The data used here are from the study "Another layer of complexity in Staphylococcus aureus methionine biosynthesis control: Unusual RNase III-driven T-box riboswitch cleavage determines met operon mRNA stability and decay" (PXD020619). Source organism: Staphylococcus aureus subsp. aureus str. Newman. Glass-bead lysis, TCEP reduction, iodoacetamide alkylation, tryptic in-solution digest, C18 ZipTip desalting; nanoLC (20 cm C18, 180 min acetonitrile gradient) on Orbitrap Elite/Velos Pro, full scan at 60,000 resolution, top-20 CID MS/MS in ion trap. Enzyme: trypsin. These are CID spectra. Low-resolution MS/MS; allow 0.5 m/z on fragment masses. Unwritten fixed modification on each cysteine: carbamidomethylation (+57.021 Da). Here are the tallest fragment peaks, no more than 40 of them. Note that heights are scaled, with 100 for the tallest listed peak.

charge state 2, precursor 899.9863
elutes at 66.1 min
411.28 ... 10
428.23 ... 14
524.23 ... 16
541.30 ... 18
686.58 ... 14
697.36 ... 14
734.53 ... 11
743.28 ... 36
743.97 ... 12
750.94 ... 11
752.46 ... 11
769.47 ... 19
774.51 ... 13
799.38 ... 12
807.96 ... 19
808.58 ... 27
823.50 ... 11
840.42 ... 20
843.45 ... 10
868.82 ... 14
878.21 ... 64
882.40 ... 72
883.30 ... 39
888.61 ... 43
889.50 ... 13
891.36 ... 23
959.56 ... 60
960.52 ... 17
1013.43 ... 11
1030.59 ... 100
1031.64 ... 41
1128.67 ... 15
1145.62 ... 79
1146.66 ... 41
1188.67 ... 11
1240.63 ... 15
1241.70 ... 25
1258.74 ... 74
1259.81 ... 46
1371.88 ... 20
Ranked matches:
* LANEILDAANNTGGAVKK (prob. 99%)
Modifications: none; Precursor mass error: -0.2 ppm; Intensity explained: 69%; Bonds covered: 11 of 17; Observed mass: 1797.958 Da; Stretches of unproven order: N11-T12, G13-K18
Peaks accounted for: 411.28 b4-17 | 428.23 b4 | 524.23 b5-17 | 541.30 b5 | 686.58 y14^2 | 750.94 y15^2 | 752.46 b7-17 | 769.47 b7 | 774.51 y8 | 807.96 y16^2 | 823.50 b8-17 | 840.42 b8 | 843.45 y17^2 | 888.61 y9 | 889.50 y9 13C | 959.56 y10 | 960.52 y10 13C | 1030.59 y11 | 1031.64 y11 13C | 1128.67 y12-17 | 1145.62 y12 | 1146.66 y12 13C | 1240.63 b12 | 1241.70 y13-17 | 1258.74 y13 | 1259.81 y13 13C | 1371.88 y14